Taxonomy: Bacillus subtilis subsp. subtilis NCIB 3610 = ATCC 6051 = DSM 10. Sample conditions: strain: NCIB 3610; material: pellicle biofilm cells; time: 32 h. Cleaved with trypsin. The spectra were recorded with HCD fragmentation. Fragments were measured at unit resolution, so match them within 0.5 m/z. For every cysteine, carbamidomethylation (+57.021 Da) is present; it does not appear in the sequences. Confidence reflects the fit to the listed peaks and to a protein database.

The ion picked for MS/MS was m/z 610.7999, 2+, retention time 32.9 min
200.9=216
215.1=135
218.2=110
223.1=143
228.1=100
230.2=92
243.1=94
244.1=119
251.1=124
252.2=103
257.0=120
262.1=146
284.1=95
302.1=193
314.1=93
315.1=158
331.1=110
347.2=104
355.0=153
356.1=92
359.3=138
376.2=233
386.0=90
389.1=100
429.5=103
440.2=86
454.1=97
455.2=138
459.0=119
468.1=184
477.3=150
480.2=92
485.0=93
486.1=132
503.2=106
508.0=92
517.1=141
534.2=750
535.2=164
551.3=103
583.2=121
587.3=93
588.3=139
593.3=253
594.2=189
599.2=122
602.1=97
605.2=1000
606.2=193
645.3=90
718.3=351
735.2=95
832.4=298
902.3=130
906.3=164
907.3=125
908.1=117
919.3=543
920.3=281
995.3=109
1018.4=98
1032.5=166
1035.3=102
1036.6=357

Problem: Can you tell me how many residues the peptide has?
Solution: 12 residues.

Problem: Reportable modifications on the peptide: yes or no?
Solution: No modification to report.

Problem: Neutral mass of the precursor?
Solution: 1219.585 Da, which is the difference m/z − 1.00728 multiplied by 2.

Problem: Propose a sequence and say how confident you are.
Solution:
* GMLSNLAGTNDK, probability 99%

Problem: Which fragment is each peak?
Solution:
y6: 605.2
y5: 534.2
y9: 919.3
y7: 718.3
y8: 832.4
y9+i: 920.3
y3: 376.2
y6+i: 606.2
b3: 302.1
y10: 1032.5
y5+i: 535.2
y4: 477.3
y2: 262.1
y6-NH3 or a6: 588.3
b5-NH3: 486.1
y2-H2O: 244.1
b5: 503.2
b4: 389.1
precursor-H2O(2+): 602.1
b3-H2O: 284.1
y6-H2O: 587.3

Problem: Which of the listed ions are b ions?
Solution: b3, b4 and b5.